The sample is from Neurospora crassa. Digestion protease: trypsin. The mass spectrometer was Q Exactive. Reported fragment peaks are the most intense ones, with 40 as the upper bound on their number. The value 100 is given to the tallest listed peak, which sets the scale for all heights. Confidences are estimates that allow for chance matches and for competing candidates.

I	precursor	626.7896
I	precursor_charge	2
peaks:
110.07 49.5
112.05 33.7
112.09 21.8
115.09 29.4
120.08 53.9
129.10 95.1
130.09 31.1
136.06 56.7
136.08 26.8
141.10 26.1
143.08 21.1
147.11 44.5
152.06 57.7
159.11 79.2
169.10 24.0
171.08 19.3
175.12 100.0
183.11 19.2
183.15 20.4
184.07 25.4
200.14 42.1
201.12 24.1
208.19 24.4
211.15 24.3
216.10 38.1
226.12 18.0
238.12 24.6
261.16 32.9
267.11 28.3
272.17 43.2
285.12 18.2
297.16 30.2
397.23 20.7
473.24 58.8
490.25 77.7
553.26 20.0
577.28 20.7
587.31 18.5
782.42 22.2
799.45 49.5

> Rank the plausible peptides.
{"NTS[Phospho]APLVPMSR": "90%", "NT[Phospho]SAPLVPMSR": "10%"}
The doubt is over which residue is modified.

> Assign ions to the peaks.
imm(R-NH3)	112.09
y1	175.12
b2	216.10
b3-H3PO4	285.12
y4	490.25
y7-NH3	782.42
y7	799.45

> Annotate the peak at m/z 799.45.
m/z 799.45 is y7: the last 7 residues (PLVPMSR), charge 1+.

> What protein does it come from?
Uncharacterized protein (NCU04053, Q7RZG3), residues 465 to 475.

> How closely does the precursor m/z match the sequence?
Using the theoretical m/z of 626.7914, one obtains an error of -2.9 ppm.

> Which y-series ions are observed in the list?
y1, y4 and y7.